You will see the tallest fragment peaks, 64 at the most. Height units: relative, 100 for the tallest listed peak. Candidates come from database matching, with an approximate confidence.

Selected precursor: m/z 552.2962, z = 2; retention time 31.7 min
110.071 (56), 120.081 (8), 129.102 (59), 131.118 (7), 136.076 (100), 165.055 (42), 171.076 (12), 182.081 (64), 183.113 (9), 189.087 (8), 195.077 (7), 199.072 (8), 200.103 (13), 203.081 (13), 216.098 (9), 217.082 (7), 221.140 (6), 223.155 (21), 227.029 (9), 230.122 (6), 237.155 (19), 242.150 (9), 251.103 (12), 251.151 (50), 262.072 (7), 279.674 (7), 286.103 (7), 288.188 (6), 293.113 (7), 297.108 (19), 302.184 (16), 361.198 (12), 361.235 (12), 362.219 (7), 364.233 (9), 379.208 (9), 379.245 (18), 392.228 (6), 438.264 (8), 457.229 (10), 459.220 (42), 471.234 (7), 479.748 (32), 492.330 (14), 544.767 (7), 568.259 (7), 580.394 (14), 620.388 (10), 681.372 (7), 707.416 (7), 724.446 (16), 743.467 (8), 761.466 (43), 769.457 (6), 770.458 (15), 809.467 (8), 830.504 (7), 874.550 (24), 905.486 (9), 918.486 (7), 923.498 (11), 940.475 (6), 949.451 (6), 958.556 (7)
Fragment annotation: immonium H (110.071), immonium Y (136.076), b5-NH3^2 (302.184), b3-H2O (361.235), b3-NH3 (362.219), internal-LHL (364.233), internal-HLQ (379.208), b3 (379.245), b4 (492.330), b5 (620.388), b6 (707.416), b8-H2O (905.486), b8 (923.498)
Proposed peptides: {"KLHLQSTDY-[Amidated]": "confident"}
PTMs: amidation on the C-terminus; Precursor mass error: +0.7 ppm; Matched intensity: 27%; Bond coverage: 5 of 8; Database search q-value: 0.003; From protein: V-type proton ATPase subunit d 1 (ATP6V0D1, P61421); Observed mass: 1102.578 Da; Order not shown by the fragments: K1-H3, T7-D8

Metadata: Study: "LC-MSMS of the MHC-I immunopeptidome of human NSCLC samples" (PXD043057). In terms of species, the sample is from Homo sapiens. Sample conditions: material: lung tumor tissue; clinical group: non-small cell lung carcinoma; extract: MHC class I immunoprecipitation (W6/32), eluted peptides. Prep note: protease digestion skipped. Instrument for these spectra: orbitrap.